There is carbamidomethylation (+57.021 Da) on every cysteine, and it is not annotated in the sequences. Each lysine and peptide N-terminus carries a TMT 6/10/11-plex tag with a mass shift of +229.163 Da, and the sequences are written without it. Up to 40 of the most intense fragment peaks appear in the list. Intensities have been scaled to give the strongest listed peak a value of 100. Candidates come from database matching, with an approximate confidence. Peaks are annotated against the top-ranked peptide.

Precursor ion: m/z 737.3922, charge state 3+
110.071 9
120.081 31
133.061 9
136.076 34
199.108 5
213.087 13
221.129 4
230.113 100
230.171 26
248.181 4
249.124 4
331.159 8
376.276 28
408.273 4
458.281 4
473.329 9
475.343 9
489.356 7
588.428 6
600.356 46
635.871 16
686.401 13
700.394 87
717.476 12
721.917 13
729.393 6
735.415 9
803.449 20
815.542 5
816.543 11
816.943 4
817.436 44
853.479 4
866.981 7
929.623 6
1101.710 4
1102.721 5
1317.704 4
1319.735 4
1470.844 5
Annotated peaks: 230.113 [y2], 700.394 [b9(2+)], 600.356 [b7(2+)], 136.076 [imm(Y)], 120.081 [imm(F)], 230.171 [intact tag], 635.871 [b8(2+)], 213.087 [y2-NH3], 133.061 [y1], 331.159 [y3], 866.981 [b12(2+)], 815.542 [b3], 199.108 [int. PT], 249.124 [int. FT], 221.129 [int. FT-CO], 408.273 [b3(2+)], 458.281 [b2]
Possible sequences:
- VEKPTADAEAYVFTPN (confidence 0.90)
PTMs: only the fixed ones
Formula: C95[13C]8H158N20[15N]2O31
Intensity explained: 63%
Cleavages seen: 9 of 15
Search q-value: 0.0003
Protein: Complement C1s subcomponent (C1S, P09871)
Location: 600-615
Specificity: one end was not made by the enzyme
Stretches of unproven order: V1-E2, P4-D7, A10-V12

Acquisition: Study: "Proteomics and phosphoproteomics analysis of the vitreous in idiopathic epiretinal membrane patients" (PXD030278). The sample was sourced from Homo sapiens. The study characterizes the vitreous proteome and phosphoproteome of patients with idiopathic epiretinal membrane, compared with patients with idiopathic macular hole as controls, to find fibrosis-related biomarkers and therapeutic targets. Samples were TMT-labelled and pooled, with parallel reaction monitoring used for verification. Conditions of this sample: material: vitreous humor. The protein sample was treated with trypsin for digestion. Fragment spectra were generated by HCD and measured on Orbitrap Exploris 480.